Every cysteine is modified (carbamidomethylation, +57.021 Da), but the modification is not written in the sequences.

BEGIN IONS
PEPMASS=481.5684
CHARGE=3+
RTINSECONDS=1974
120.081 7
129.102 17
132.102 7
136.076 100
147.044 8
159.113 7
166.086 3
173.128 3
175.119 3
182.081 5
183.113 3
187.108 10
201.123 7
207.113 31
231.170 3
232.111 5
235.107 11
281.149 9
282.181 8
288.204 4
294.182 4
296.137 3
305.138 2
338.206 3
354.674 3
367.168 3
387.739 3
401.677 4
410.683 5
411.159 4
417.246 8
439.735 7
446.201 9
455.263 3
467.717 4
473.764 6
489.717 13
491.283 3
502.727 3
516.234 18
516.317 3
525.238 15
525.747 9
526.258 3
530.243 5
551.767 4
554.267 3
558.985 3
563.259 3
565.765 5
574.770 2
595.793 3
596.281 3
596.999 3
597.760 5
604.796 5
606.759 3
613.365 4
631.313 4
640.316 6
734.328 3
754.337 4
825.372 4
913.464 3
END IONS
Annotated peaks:
* 132.10 = y1
* 136.08 = immonium Y
* 159.11 = int(SV-CO)
* 187.11 = int(SV)
* 207.11 = a2
* 231.17 = y2
* 235.11 = b2
* 296.14 = int(TGH)
* 411.16 = int(TGHD)
* 455.26 = y4
* 530.24 = b5
* 554.27 = y10++
* 563.26 = b10++
* 595.79 = y11-H2O++
* 597.76 = b11-H2O++
* 604.80 = y11++
* 606.76 = b11++
* 631.31 = y12-H2O++
* 640.32 = y12++
* 913.46 = y8
Plausible peptides:
  YATGHDITEHSVL	0.99
Elemental formula: C63H95N17O22
Error: -0.3 ppm
Explained intensity: 47%
Bonds covered: 8 of 12
Precursor neutral mass: 1441.683 Da

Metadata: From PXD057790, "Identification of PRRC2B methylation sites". Material from Homo sapiens was analysed. The sample: strain: HEK 293T; extract: chymotrypsin digest. Proteins were cut into peptides with chymotrypsin. Fragment spectra were generated by HCD and measured on Q Exactive.